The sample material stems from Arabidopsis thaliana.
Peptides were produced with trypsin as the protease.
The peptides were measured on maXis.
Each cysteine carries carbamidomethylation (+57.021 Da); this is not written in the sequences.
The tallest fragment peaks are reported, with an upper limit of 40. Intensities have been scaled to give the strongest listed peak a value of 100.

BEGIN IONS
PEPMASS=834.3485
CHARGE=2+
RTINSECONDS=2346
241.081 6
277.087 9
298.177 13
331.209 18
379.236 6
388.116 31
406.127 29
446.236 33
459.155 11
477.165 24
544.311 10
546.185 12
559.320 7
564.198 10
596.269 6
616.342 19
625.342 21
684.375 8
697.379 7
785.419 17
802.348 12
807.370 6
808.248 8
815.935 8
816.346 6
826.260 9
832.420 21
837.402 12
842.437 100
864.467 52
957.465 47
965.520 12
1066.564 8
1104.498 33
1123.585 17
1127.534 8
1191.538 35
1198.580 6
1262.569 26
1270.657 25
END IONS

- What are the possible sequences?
  [Acetyl]-SEM[Oxidation]ASM[Oxidation]DPEGIDGVR
ID confidence: 0.99

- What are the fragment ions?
  331.209 → y3
446.236 → y4
559.320 → y5
616.342 → y6
842.437 → y8
957.465 → y9
1104.498 → y10
1191.538 → y11
596.269 → y11++
1262.569 → y12
406.127 → b3
477.165 → b4
564.198 → b5
826.260 → b7
1127.534 → y11-CH4SO
241.081 → b2-H2O
388.116 → b3-H2O
459.155 → b4-H2O
546.185 → b5-H2O
808.248 → b7-H2O
802.348 → precursor-CH4SO++
277.087 → internal EM[Oxidation]

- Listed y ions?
  y3, y4, y5, y6, y8, y9, y10, y11 and y12.

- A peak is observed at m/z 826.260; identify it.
  For m/z 826.260, the assignment is b7: the first 7 residues (SEMASMD), charge 1+.